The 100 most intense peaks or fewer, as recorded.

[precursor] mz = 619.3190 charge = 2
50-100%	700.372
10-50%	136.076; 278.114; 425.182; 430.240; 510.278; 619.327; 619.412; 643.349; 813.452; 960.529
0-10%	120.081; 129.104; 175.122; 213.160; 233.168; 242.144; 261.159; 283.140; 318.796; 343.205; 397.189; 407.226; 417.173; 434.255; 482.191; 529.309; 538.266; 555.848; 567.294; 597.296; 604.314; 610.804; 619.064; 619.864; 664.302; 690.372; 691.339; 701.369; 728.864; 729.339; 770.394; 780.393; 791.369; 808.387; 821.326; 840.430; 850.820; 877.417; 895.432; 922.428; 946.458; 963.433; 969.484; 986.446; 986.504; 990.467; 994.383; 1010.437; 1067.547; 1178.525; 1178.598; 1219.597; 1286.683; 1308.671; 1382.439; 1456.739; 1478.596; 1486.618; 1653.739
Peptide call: GGYFIGNVSPAR [very strong]
Modified residues: none
Bonds covered: 8 of 11
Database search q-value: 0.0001
Order not shown by the fragments: G1-Y3, P10-A11
Marked peaks: 120.081 [imm F]; 136.076 [imm Y]; 175.122 [y1]; 261.159 [int FI]; 278.114 [b3]; 343.205 [y3]; 397.189 [a4]; 407.226 [y8^2]; 425.182 [b4]; 430.240 [y4]; 529.309 [y5]; 538.266 [b5]; 610.804 [precursor-NH3^2]; 643.349 [y6]; 700.372 [y7]; 701.369 [y7+i]; 791.369 [b8-NH3]; 808.387 [b8]; 813.452 [y8]; 877.417 [b9-H2O]; 895.432 [b9]; 960.529 [y9]

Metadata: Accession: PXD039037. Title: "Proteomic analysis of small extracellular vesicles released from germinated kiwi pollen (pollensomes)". Taxon: Actinidia chinensis. Sample details: material: extracellular vesicles from pollen; treatment: germinated pollen; medium: germination medium (10% sucrose, boric acid, calcium nitrate). The proteins were cleaved with trypsin. Run on TripleTOF 6600.